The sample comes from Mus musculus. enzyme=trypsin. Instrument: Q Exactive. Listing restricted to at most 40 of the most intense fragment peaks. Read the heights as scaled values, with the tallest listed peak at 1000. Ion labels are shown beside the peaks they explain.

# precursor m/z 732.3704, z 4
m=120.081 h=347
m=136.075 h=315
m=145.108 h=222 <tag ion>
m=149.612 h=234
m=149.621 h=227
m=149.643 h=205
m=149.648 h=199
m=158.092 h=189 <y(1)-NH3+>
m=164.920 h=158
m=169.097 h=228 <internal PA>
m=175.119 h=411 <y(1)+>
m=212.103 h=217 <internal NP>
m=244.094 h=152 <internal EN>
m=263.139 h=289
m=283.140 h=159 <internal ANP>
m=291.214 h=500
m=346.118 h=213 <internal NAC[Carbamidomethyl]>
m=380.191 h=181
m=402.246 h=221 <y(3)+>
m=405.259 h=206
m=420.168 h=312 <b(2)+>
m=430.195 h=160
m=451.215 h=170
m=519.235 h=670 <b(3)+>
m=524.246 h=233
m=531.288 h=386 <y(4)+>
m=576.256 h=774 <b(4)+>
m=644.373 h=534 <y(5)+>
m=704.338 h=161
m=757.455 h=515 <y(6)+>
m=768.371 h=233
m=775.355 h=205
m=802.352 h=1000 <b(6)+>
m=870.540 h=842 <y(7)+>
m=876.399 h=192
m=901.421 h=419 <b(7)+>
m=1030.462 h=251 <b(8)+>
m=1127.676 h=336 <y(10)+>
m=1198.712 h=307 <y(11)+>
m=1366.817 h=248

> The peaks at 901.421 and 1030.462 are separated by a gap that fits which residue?
The step is 129.041; glutamate (E) has residue mass 129.043 and matches it.

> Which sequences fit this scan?
[iTRAQ4plex]-DC[Carbamidomethyl]VGPEVENAC[Carbamidomethyl]ANPAAGTVILLENLR
Reliability: confident
Other contenders: none found

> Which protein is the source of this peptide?
Phosphoglycerate kinase 1 (Pgk1, P09411), residues 98 to 123.

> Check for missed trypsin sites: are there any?
Missed sites: 0.

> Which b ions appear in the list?
b2, b3, b4, b6, b7 and b8.

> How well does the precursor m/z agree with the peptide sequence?
Calculated m/z 732.3684 implies an error of +2.7 ppm.